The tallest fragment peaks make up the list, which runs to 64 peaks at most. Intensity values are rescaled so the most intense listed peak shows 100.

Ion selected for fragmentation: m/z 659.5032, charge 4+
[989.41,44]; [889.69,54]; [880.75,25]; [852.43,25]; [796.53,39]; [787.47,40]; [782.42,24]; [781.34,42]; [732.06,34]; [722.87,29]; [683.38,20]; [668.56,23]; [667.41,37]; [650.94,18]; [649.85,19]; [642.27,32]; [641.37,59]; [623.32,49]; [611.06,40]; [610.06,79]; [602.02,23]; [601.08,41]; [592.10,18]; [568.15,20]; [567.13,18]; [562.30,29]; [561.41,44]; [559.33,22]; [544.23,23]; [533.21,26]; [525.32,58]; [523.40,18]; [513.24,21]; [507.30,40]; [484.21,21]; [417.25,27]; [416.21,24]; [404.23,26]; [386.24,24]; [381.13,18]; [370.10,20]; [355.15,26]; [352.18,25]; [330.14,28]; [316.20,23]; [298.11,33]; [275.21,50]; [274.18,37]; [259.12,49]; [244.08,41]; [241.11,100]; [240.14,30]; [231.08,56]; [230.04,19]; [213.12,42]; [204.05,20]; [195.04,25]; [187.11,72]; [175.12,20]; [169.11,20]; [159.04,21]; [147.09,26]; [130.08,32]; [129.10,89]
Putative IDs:
- EEEEGGEGEEEDTKES(ph)EEEEKK | very likely, 95%
Modifications: phosphorylation on S16
Chemical formula: C100H156N25O56P
Calculated monoisotopic mass: 2633.9865 Da
Explained intensity: 31%
Cleavages seen: 6 of 21
Protein match: Neurofilament light polypeptide (Nefl, P08551)
Protein's organism: Mus musculus
Precursor neutral mass: 2633.984 Da
Residues whose order the peaks leave open: E3-K14, E15-E18
Fragment matches:
[989.41,44] (y8-H3PO4); [889.69,54] (?); [880.75,25] (?); [852.43,25] (?); [796.53,39] (y13-H3PO4²⁺); [787.47,40] (?); [782.42,24] (?); [781.34,42] (?); [732.06,34] (y12-H3PO4²⁺); [722.87,29] (?); [683.38,20] (?); [668.56,23] (?); [667.41,37] (y11-H3PO4²⁺); [650.94,18] (?); [649.85,19] (?); [642.27,32] (?); [641.37,59] (?); [623.32,49] (?); [611.06,40] (?); [610.06,79] (?); [602.02,23] (?); [601.08,41] (?); [592.10,18] (?); [568.15,20] (?); [567.13,18] (?); [562.30,29] (?); [561.41,44] (?); [559.33,22] (y9-H3PO4²⁺); [544.23,23] (y8²⁺); [533.21,26] (y4); [525.32,58] (?); [523.40,18] (?); [513.24,21] (?); [507.30,40] (?); [484.21,21] (?); [417.25,27] (?); [416.21,24] (?); [404.23,26] (y3); [386.24,24] (y3-H2O); [381.13,18] (?); [370.10,20] (b3-H2O); [355.15,26] (?); [352.18,25] (?); [330.14,28] (?); [316.20,23] (?); [298.11,33] (?); [275.21,50] (y2); [274.18,37] (?); [259.12,49] (b2); [244.08,41] (?); [241.11,100] (b2-H2O); [240.14,30] (?); [231.08,56] (a2); [230.04,19] (?); [213.12,42] (?); [204.05,20] (?); [195.04,25] (?); [187.11,72] (?); [175.12,20] (?); [169.11,20] (?); [159.04,21] (?); [147.09,26] (y1); [130.08,32] (?); [129.10,89] (y1-H2O)

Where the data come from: The sample analysed here came from Mus musculus. Instrument for these spectra: Orbitrap Fusion Lumos. Expect fragment mass errors of up to 0.5 m/z.